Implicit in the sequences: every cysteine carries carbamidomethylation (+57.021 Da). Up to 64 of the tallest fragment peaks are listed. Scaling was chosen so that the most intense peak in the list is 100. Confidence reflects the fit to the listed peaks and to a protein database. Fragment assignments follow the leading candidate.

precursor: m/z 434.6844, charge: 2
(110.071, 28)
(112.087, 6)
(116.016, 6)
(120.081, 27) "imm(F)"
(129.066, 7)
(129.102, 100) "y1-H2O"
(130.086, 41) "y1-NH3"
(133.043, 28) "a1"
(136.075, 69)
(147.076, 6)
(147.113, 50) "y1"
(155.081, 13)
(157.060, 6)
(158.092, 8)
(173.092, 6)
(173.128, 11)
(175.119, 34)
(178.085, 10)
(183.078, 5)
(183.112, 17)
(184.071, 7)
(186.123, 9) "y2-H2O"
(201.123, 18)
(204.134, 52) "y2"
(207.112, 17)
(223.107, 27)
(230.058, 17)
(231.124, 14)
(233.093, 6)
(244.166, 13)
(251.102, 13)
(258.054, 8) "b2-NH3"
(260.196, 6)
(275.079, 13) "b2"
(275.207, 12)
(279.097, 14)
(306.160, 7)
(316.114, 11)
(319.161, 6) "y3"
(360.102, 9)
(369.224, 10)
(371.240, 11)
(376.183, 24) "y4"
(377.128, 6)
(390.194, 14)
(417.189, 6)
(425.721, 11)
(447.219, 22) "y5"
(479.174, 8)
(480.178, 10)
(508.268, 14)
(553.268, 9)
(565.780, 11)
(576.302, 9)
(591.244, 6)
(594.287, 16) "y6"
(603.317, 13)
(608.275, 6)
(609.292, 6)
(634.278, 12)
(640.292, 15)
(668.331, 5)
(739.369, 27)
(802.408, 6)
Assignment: CNFAGDGK
Assignment confidence: 0.99
Competing matches: none in contention
Mods: only the fixed ones | Molecular formula: C35H53N11O13S | Explained intensity: 38% | Bonds covered: 6 of 7 | Precursor neutral mass: 867.354 Da | Stretches of unproven order: C1-N2

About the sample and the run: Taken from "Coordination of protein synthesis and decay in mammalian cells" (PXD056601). Source species: Mus musculus. Digested with trypsin. Precursors were fragmented using HCD; instrument: Orbitrap Exploris 480.